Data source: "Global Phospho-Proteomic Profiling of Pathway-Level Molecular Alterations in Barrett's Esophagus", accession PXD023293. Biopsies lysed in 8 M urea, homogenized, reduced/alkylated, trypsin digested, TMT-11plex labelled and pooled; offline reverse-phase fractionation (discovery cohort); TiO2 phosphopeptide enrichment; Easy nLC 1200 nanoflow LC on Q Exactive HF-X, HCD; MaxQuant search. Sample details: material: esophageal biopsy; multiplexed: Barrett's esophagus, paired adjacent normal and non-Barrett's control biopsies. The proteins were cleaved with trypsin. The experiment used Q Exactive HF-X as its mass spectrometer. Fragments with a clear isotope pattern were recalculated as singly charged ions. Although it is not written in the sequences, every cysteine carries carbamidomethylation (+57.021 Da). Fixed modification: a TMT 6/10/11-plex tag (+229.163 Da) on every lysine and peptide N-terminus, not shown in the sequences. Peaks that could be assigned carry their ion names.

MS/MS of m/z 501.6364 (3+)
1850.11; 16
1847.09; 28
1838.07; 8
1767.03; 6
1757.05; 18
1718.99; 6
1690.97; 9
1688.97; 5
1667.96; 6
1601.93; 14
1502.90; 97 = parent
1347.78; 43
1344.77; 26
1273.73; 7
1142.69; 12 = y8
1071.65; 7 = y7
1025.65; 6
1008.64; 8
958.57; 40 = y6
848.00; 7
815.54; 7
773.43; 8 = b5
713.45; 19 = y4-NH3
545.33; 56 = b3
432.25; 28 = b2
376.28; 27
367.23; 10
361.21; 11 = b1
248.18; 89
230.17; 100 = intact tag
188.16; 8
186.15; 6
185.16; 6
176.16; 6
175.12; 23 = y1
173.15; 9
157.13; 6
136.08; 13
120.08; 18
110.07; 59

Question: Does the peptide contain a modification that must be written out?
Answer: No, nothing to report.

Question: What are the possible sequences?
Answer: MALPMPTKR [99%]